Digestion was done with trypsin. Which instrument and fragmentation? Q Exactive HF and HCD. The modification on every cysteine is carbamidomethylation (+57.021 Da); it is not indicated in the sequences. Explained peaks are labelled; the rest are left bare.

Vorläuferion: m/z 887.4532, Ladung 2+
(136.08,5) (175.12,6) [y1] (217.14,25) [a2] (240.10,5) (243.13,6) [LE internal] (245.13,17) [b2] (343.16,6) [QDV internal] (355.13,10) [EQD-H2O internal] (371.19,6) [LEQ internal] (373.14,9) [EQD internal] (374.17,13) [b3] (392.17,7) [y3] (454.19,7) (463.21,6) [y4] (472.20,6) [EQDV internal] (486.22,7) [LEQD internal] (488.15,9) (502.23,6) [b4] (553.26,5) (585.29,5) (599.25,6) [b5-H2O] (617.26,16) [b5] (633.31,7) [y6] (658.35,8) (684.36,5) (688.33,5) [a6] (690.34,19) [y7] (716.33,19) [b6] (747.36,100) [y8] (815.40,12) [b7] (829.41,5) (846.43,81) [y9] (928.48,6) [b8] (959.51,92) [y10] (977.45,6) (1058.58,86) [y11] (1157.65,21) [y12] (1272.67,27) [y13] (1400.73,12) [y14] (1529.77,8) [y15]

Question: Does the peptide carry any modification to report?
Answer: No, none to report.

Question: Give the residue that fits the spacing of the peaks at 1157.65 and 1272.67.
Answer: Measured gap 115.02 versus residue mass 115.03: a match to aspartate (D).

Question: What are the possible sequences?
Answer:
1. MLEQDVVIVGGGLAGCR | 99%

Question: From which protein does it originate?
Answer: Succinate dehydrogenase flavoprotein subunit (frdA, P73479), residues 1 to 17.

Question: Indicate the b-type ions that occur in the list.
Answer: b2, b3, b4, b5, b6, b7 and b8.

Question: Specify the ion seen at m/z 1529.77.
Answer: Ion: y15. m/z: 1529.77. Corresponds to the last 15 residues (EQDVVIVGGGLAGCR), charge 1+.

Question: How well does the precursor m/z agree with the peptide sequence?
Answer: Against the calculated m/z of 887.4529, the error is +0.3 ppm.